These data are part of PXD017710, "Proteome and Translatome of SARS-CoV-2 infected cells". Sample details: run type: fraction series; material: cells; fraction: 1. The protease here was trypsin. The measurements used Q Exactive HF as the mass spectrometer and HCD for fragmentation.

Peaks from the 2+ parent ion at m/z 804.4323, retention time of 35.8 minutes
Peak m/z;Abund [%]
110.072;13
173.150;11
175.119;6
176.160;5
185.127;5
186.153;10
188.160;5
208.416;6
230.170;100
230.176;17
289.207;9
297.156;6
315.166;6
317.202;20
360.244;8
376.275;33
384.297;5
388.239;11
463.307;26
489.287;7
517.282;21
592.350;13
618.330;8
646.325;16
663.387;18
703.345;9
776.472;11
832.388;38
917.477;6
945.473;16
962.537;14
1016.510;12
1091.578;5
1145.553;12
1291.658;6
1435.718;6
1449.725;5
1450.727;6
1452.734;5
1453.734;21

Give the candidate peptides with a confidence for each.
- (tmt)-SAEEGELAESK(tmt) (prob. 99%)

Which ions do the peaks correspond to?
m/z 230.170: intact tag
m/z 832.388: b6+
m/z 376.275: y1+
m/z 463.307: y2+
m/z 517.282: b3+
m/z 317.202: b1+
m/z 663.387: y4+
m/z 945.473: b7+
m/z 646.325: b4+
m/z 962.537: y7+
m/z 592.350: y3+
m/z 1016.510: b8+
m/z 1145.553: b9+
m/z 388.239: b2+
m/z 776.472: y5+
m/z 703.345: b5+
m/z 289.207: a1+
m/z 360.244: a2+
m/z 618.330: a4+
m/z 489.287: a3+
m/z 1291.658: y10+
m/z 917.477: a7+
m/z 1091.578: y8+
m/z 185.127: int LA